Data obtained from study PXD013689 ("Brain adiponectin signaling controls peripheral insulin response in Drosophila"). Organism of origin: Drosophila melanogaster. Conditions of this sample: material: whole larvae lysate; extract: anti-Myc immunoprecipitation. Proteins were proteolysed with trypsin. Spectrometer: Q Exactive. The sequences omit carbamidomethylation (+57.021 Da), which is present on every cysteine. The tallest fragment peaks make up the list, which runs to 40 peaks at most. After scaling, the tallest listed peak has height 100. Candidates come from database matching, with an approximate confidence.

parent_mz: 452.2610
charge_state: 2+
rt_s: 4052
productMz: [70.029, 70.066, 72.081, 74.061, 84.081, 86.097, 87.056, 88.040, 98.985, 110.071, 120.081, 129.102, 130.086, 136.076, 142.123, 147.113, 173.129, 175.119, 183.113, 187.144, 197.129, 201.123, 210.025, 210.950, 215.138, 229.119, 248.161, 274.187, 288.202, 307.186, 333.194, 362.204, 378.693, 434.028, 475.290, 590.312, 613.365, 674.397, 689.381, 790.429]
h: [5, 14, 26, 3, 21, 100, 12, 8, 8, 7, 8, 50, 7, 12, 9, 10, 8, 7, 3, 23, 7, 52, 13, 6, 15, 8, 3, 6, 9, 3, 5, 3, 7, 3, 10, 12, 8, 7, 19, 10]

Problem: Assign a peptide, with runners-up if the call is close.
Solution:
* LTVDLNTK [99%]

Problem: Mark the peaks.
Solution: 72.08 (immonium V), 74.06 (immonium T), 84.08 (immonium K-17), 86.10 (immonium L/I), 87.06 (immonium N), 88.04 (immonium D), 129.10 (y1-18), 130.09 (y1-17), 147.11 (y1), 173.13 (int(TV-28)), 183.11 (int(TV-18)), 187.14 (a2), 197.13 (b2-18), 201.12 (int(TV)), 215.14 (b2), 229.12 (int(DL)), 248.16 (y2), 362.20 (y3), 475.29 (y4), 590.31 (y5), 689.38 (y6), 790.43 (y7)

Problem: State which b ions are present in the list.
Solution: b2.

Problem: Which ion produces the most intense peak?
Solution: The peak at m/z 86.097 belongs to immonium L/I, i.e. the immonium ion of leucine or isoleucine.

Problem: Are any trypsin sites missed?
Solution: Zero.